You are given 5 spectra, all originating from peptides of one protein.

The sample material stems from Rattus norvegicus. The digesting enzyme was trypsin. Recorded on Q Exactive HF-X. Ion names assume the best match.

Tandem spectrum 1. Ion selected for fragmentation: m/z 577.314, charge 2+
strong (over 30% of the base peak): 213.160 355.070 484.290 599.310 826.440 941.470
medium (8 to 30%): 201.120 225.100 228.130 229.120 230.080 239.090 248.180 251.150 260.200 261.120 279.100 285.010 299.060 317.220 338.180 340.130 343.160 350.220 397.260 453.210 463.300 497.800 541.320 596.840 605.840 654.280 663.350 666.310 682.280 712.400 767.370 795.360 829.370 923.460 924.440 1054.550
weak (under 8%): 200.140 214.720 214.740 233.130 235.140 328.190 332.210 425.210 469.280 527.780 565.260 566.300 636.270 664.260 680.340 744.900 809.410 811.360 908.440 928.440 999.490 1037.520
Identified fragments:
- 213.160: b2
- 225.100: internal SH
- 229.120: internal LD
- 251.150: internal HL
- 260.200: y2
- 328.190: b3
- 338.180: internal SHL
- 343.160: internal LDN
- 397.260: y3
- 425.210: b4-17
- 453.210: internal LDSH
- 484.290: y4
- 527.780: y9^2
- 599.310: y5
- 712.400: y6
- 809.410: y7-17
- 826.440: y7
- 923.460: y8-18
- 924.440: y8-17
- 941.470: y8
- 1037.520: y9-17
- 1054.550: y9
Candidates, best first:
1. VLDNLDSHLK, 99%

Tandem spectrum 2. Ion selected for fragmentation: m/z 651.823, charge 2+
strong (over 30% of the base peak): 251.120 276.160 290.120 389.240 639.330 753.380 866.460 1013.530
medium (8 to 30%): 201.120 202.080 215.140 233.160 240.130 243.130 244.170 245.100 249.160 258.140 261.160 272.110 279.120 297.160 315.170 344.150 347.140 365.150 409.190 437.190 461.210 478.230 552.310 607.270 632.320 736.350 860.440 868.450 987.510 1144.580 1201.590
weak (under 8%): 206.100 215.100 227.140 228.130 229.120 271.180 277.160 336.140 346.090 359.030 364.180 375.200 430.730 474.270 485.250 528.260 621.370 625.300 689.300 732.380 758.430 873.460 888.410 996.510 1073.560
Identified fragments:
- 258.140: y2-18
- 261.160: internal FL
- 272.110: b3-18
- 276.160: y2
- 290.120: b3
- 315.170: internal LNS
- 336.140: internal GMF
- 389.240: y3
- 409.190: a4
- 437.190: b4
- 478.230: internal LNSY
- 552.310: y4
- 639.330: y5
- 736.350: y6-17
- 753.380: y6
- 866.460: y7
- 996.510: y8-17
- 1013.530: y8
- 1144.580: y9
- 1201.590: y10
Candidates, best first:
1. TGMFLNSYLEK, 99%

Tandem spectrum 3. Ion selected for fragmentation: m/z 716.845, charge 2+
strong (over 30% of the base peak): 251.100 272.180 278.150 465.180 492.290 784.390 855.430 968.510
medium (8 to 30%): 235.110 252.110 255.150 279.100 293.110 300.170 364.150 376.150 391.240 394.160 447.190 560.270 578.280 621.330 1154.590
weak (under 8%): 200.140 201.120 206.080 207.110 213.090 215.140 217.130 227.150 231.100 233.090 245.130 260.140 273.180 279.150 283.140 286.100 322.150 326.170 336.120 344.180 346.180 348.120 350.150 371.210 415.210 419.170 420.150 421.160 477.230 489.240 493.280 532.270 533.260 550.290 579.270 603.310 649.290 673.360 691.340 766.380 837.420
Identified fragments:
- 215.140: internal TI
- 231.100: internal ET
- 235.110: internal AY
- 245.130: internal IM
- 251.100: a2
- 278.150: y2
- 279.100: b2
- 300.170: internal WL
- 326.170: internal ETI-18
- 344.180: internal ETI
- 346.180: internal TIM
- 350.150: internal YW
- 364.150: internal AYE
- 371.210: internal WLA
- 376.150: internal YET-18
- 391.240: y3
- 394.160: internal YET
- 465.180: b3
- 492.290: y4
- 603.310: y5-18
- 621.330: y5
- 649.290: b5
- 766.380: y6-18
- 784.390: y6
- 837.420: y7-18
- 855.430: y7
- 968.510: y8
- 1154.590: y9
Candidates, best first:
1. DYWLAYETIMK, 99%

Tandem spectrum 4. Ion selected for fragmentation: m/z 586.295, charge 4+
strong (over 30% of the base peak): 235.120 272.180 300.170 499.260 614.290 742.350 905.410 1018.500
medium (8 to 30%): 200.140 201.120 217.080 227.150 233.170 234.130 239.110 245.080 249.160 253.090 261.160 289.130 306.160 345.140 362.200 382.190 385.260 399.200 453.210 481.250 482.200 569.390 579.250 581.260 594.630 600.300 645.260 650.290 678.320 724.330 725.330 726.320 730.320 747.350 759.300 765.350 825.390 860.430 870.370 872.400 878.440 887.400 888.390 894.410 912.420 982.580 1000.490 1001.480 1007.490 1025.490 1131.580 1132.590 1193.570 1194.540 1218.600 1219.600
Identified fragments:
- 235.120: internal PH
- 261.160: y2
- 272.180: a2
- 300.170: b2
- 345.140: internal TEN
- 362.200: y3
- 382.190: internal FPH
- 453.210: y7^2
- 481.250: y4-18
- 482.200: internal HTEN
- 499.260: y4
- 579.250: internal PHTEN
- 600.300: y15^3
- 614.290: y5
- 678.320: internal PHTENV
- 724.330: y6-18
- 725.330: y6-17
- 742.350: y6
- 887.400: y7-18
- 888.390: y7-17
- 905.410: y7
- 1000.490: y8-18
- 1001.480: y8-17
- 1007.490: b8-18
- 1018.500: y8
- 1025.490: b8
- 1131.580: y9
- 1132.590: y9+i
- 1193.570: b10-18
- 1194.540: b10-17
- 1218.600: y10
- 1219.600: y10+i
Candidates, best first:
1. LWFPHTENVSIIYQDHTNK, 99%

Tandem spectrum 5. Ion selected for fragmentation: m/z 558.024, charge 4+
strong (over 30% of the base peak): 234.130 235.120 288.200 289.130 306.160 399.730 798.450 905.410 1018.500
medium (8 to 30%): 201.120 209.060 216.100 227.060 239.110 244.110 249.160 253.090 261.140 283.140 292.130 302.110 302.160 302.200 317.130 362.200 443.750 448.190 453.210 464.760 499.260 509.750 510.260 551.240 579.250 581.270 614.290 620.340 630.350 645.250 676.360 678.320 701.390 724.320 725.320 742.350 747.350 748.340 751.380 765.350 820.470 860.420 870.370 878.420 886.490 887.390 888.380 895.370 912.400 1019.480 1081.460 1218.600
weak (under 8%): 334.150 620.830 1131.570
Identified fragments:
- 306.160: a2
- 334.150: b2
- 362.200: y3
- 448.190: b7-17^2
- 453.210: y7^2
- 499.260: y4
- 509.750: y8^2
- 579.250: internal PHTEN
- 614.290: y5
- 678.320: internal PHTENV
- 725.320: y6-17
- 742.350: y6
- 887.390: y7-18
- 888.380: y7-17
- 895.370: b7-17
- 905.410: y7
- 912.400: b7
- 1018.500: y8
- 1081.460: b9-17
- 1131.570: y9
- 1218.600: y10
Candidates, best first:
1. WFPHTENVSIIYQDHTNK, 99%

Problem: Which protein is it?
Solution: L-gulonolactone oxidase (Gulo, P10867).

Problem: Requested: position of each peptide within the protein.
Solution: VLDNLDSHLK (202-211), LWFPHTENVSIIYQDHTNK (219-237), WFPHTENVSIIYQDHTNK (220-237), DYWLAYETIMK (378-388), TGMFLNSYLEK (427-437).

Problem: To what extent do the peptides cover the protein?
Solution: 51 of 440 amino acid residues (12%).